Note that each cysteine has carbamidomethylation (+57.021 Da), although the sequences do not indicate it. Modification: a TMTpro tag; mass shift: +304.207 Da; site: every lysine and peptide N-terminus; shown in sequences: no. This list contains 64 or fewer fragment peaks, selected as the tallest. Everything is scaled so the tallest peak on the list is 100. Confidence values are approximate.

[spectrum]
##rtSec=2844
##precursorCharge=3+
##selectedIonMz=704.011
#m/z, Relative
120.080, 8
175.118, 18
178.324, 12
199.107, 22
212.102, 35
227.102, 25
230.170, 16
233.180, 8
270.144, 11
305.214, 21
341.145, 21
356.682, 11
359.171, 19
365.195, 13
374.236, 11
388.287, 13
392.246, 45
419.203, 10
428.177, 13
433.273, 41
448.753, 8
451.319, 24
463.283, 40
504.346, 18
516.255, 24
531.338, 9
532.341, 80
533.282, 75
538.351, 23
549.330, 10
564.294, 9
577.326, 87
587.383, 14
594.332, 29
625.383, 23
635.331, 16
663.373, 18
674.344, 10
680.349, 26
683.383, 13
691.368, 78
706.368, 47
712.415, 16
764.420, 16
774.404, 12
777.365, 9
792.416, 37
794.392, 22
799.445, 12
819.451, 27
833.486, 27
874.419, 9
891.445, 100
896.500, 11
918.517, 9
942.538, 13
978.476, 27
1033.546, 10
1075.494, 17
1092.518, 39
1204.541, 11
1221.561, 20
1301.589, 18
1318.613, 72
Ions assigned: 120.080 [imm. F] | 175.118 [y1] | 199.107 [internal TP] | 212.102 [internal PN] | 227.102 [internal PE] | 305.214 [tag ion] | 341.145 [internal PEN] | 359.171 [internal PNF] | 392.246 [b1] | 419.203 [y3-NH3] | 428.177 [internal PENS] | 463.283 [b2] | 516.255 [y4-NH3] | 533.282 [y4] | 549.330 [a3] | 577.326 [b3] | 663.373 [a4] | 674.344 [b4-NH3] | 680.349 [y5] | 691.368 [b4] | 764.420 [a5] | 774.404 [b5-H2O] | 777.365 [y6-NH3] | 792.416 [b5] | 794.392 [y6] | 874.419 [y7-NH3] | 891.445 [y7] | 978.476 [y8] | 1075.494 [y9-NH3] | 1092.518 [y9] | 1204.541 [y10-NH3] | 1221.561 [y10] | 1301.589 [y11-NH3] | 1318.613 [y11]
Likeliest peptide: SANNTPENSPNFPNFR
Confidence: firm, 99%
Runners-up: none in contention
Elemental formula: C85[13C]7H137N25[15N]2O30; Theoretical neutral mass: 2109.0200 Da; Matched intensity: 64%; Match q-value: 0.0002; Protein: Bromodomain adjacent to zinc finger domain protein 1A (BAZ1A, Q9NRL2); Organism: Homo sapiens; Residues the ladder does not order: P13-F15

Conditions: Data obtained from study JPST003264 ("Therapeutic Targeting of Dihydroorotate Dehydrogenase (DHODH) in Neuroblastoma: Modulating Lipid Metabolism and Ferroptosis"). Material from Homo sapiens was analysed. The study tests whether the multi-kinase inhibitor Regorafenib acts through DHODH inhibition in neuroblastoma. Proteomes of SK-N-BE(2)C cells treated with Regorafenib or DMSO were compared with DHODH shRNA knockdown and LacZ control cells, three biological replicates each. All samples were multiplexed in one TMTpro 18-plex set and fractionated. Sample details: strain: SK-N-BE(2)C; material: cells; medium: DMEM with 10% fetal bovine serum; mixed conditions: Regorafenib vs DMSO vehicle, DHODH shRNA knockdown vs LacZ control; fraction: fraction 7. Digestion enzyme: trypsin. Note that the data were acquired on Orbitrap Fusion Lumos with HCD fragmentation.